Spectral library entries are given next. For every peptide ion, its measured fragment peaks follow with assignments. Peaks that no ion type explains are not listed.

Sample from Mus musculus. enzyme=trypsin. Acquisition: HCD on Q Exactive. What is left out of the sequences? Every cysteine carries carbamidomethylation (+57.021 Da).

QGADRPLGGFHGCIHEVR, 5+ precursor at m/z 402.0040
158.093 126 a2
169.061 273 b2-17
175.120 986 y1
270.649 131 y4(2+)
274.188 999 y2
336.502 146 y8(3+)
385.222 192 y3-18
417.718 125 b9-18(2+)
435.718 333 y7(2+)
461.233 150 y12(3+)
491.252 184 b10-18(2+)
504.246 309 y8(2+)
511.228 602 b5-17
540.291 699 y4
634.805 203 y11(2+)
653.375 282 y5
813.407 139 y6
835.413 157 b9-17
870.430 539 y7
Conf.: very high

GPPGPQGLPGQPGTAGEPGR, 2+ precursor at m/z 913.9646
155.082 166 b2
175.119 26 y1
226.119 32 internal PQ
234.123 41 b3-18
252.134 43 b3
283.138 36 internal GPQ
309.156 50 b4
329.193 216 y3
396.225 31 internal PQGL
437.213 22 internal PGPQG
515.259 43 y5
517.240 32 b6-17
534.270 99 b6
550.301 43 internal PGPQGL
574.259 29 b7-17
586.294 34 y6
591.290 95 b7
676.384 54 a8
686.364 178 b8-18
704.374 302 b8
759.889 20 y16(2+)
824.400 32 y9-17
836.926 64 y18(2+)
841.418 363 y9
858.459 26 b10
885.454 68 y19(2+)
968.489 24 b11-18
969.485 41 y10
986.512 69 b11
1026.500 41 y11
1106.516 30 y12-17
1123.552 999 y12
1236.630 46 y13
1293.654 174 y14
1498.734 61 b17
1518.771 84 y16
1575.805 121 y17
1672.853 385 y18
Conf.: very high